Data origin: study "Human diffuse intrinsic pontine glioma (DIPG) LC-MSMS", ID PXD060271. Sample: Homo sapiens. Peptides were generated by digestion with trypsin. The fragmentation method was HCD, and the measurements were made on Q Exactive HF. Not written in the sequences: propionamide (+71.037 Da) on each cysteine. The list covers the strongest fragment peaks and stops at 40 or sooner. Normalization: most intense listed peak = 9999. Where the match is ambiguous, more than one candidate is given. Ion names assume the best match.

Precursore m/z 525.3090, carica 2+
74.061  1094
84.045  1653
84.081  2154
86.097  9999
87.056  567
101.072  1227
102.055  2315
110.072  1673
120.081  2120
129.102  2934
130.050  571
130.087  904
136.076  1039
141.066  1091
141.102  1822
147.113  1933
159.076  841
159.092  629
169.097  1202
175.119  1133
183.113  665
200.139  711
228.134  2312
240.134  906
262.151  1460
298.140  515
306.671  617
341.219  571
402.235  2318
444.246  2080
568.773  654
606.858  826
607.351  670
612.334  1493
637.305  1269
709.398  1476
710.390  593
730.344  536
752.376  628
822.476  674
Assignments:
y1 +K: 147.11
y4 +PSA: 402.24
y7 +GHL: 709.40
y8 +I: 822.48
b2 +LN: 228.13
b3 +I: 341.22
y1-H2O: 129.10
y1-NH3: 130.09
a2: 200.14
K-NH3 immonium: 84.08
L/I immonium: 86.10
N immonium: 87.06
H immonium: 110.07
Possible identities:
- LNIGHLPSAK: 0.90
Modified residues: none; Chemical formula: C47H80N14O13; Precursor error: +0.5 ppm; Share of listed intensity explained: 49%; Species: Homo sapiens; Measured neutral mass: 1048.603 Da; Order not fixed by the main ion series: L1-N2, G4-L6, P7-A9